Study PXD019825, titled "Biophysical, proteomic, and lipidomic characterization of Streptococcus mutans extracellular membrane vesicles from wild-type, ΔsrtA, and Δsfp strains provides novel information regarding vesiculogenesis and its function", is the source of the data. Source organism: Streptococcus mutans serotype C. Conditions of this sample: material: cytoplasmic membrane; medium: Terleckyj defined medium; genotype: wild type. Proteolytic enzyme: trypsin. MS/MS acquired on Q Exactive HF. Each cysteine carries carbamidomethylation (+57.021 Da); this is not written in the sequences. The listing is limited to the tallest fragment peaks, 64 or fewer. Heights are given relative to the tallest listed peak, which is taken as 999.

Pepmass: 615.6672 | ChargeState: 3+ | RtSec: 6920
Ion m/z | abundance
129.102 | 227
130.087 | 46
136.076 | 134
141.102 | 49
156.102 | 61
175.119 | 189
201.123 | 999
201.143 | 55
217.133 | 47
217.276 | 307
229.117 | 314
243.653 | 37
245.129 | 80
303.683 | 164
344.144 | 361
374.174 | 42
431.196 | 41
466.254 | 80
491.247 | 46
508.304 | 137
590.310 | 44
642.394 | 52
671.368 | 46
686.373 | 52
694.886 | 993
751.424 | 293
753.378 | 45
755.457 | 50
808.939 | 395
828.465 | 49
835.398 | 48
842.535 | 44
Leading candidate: DIDIPFEGIISNISRR (prob. 90%)
Mods: none | Theoretical neutral mass: 1843.9792 Da | Precursor mass error: +0.3 ppm | Explained intensity: 71% | Bonds covered: 5 of 15 | Source protein: UvrABC system protein A (uvrA, P72481) | Position in protein: 368-383 | Protein's organism: Streptococcus mutans | Order taken from the database: D1-I2, P5-E7, G8-R15
Identified fragments: 175.12 (y1) | 508.30 (y9^2) | 694.89 (y12^2) | 751.42 (y13^2) | 808.94 (y14^2) | 229.12 (b2) | 344.14 (b3) | 828.47 (y7-NH3) | 686.37 (y12-NH3^2) | 201.12 (a2) | 217.13 (int(PF-CO)) | 245.13 (int(PF))